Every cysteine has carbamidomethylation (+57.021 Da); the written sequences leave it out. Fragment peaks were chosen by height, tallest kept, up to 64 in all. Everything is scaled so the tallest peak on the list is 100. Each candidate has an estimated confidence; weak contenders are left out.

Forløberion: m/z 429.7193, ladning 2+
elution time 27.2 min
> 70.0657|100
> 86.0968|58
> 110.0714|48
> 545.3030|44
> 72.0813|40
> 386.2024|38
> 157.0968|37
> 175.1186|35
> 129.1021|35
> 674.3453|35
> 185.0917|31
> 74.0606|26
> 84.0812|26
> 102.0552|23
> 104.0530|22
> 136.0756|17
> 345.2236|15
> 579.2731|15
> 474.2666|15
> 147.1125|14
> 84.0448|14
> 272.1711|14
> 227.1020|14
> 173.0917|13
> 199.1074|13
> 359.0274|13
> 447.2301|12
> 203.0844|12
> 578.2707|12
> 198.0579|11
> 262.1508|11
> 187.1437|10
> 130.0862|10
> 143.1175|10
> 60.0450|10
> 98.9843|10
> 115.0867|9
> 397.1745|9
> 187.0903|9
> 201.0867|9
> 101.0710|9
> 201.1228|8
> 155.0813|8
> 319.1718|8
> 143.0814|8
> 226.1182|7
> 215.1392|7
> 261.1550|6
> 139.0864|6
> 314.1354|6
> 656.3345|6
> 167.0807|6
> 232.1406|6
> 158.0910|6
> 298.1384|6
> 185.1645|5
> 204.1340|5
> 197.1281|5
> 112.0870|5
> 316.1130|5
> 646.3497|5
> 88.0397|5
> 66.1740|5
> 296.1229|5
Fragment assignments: 175.1186 is y1+ | 345.2236 is y3+ | 474.2666 is y4+ | 545.3030 is y5+ | 674.3453 is y6+ | 386.2024 is y7++ | 185.0917 is b2+ | 314.1354 is b3+ | 158.0910 is y1-NH3+ | 656.3345 is y6-H2O+ | 167.0807 is b2-H2O+ | 296.1229 is b3-H2O+ | 60.0450 is a1+ | 157.0968 is a2+ | 173.0917 is internal-EA-CO | 199.1074 is internal-PE-CO | 201.0867 is internal-EA | 227.1020 is internal-PE | 298.1384 is internal-PEA | 70.0657 is imm(P) | 72.0813 is imm(V) | 84.0448 is imm(E-H2O) | 102.0552 is imm(E) | 112.0870 is imm(R-NH3)
Top hit: SPEAEAVR, confident
Molecular formula: C35H59N11O14; Theoretical neutral mass: 857.4243 Da; Matched intensity: 50%; Cleavages seen: 6 of 7; Protein: Spectrin beta chain (Sptbn4, Q8VIE5); Position in protein: 1582-1589; Precursor neutral mass: 857.424 Da; Residues the ladder does not order: A6-V7

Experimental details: Taxonomy: Mus musculus. Conditions of this sample: genotype: wild type. The protease here was trypsin. Spectra were acquired by HCD fragmentation; the instrument was Q Exactive Plus.